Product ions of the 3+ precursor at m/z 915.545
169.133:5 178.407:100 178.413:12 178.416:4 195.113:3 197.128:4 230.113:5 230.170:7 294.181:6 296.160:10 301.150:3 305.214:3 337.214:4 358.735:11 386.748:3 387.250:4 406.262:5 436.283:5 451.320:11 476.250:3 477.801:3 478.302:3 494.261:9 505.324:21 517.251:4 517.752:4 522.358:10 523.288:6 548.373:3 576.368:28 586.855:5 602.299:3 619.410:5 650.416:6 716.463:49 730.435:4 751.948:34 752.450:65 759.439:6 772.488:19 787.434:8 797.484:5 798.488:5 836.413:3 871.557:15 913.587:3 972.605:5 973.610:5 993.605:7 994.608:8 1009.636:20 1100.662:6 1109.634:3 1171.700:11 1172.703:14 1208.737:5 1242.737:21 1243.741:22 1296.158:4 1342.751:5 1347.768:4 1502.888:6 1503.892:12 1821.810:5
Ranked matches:
- (tmtpro)-TVAPVVTQAAPPTPTPPVPPAK(tmtpro) - 99%
Modifications: a TMTpro tag on the N-terminus and a TMTpro tag on K22 | Elemental formula: C115[13C]14H212N26[15N]4O34 | Monoisotopic mass: 2743.6133 Da | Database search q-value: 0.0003 | Species: Homo sapiens | Measured neutral mass: 2743.613 Da | Order taken from the database: V2-A3, P4-V5, P11-T15, P16-V18
Annotation:
169.133 int PV-CO
195.113 int PP
197.128 int PV
230.113 int TQ
294.181 int PPV
296.160 int PPT
301.150 int TQA
305.214 cleaved tag
358.735 y(4)(2+)
406.262 b(1)
451.320 y(1)
494.261 int PPTPT
522.358 y(2)
548.373 a(3)
576.368 b(3)
619.410 y(3)
716.463 y(4)
751.948 y(12)(2+)
772.488 b(5)
871.557 b(6)
972.605 b(7)
973.610 b(7) iso1
1009.636 y(7)
1100.662 b(8)
1171.700 b(9)
1172.703 b(9) iso1
1242.737 b(10)
1243.741 b(10) iso1
1502.888 y(12)

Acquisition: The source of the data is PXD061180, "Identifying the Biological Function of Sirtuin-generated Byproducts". Sample organism: Homo sapiens. Experimental condition: strain: HCT116; material: cell lysate; extract: soluble fraction after 48-58 °C heat gradient; multiplexed treatments: water control, O-acetyl-ADP-ribose, ADP-ribose, nicotinamide, NAD, AMP (1 mM each). The peptides result from digestion with trypsin. Note that the data were acquired on Orbitrap Fusion Lumos with HCD fragmentation.